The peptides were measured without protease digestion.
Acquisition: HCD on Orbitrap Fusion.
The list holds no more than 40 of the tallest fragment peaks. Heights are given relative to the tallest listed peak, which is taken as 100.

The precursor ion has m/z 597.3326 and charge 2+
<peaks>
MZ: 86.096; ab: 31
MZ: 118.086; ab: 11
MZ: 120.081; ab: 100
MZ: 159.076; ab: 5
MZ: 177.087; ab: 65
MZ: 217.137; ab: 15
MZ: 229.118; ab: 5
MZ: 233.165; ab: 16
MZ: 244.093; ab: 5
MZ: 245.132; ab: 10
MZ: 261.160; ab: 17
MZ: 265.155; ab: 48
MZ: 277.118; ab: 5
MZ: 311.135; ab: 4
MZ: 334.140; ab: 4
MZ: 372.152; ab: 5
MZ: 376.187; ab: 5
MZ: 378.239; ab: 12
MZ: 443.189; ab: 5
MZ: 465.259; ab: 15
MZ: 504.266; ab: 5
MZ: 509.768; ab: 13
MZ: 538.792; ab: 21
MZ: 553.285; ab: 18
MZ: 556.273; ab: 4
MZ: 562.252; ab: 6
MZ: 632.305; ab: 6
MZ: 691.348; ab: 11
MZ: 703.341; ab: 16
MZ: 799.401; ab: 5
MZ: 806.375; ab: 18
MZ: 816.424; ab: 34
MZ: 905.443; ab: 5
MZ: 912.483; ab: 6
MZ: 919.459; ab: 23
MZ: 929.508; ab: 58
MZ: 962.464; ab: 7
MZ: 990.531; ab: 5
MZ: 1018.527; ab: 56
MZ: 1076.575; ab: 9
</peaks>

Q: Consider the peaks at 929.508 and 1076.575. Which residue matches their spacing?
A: That is a gap of 147.067, so it matches phenylalanine (F) (residue mass 147.068).

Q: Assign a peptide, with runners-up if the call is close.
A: FLDQQAILFV, secure, 99%

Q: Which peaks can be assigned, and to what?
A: y1 (118.086) | y2 (265.155) | y3 (378.239) | b2 (261.160) | b3 (376.187) | b5 (632.305) | b6 (703.341) | b7 (816.424) | b8 (929.508) | b9 (1076.575) | b7-NH3 (799.401) | b8-NH3 (912.483) | a2 (233.165) | int LD (229.118) | int DQ (244.093) | int DQQ (372.152) | int DQQA (443.189) | immonium L/I (86.096) | immonium F (120.081)
Likely co-fragmented peptide: MLFEGLDLVSA, 2+, precursor 597.81. Ions: y2 (177.087) | b2 (245.132) | y5 (504.266) | b6 (691.348) | b7 (806.375) | b8 (919.459) | b9 (1018.527)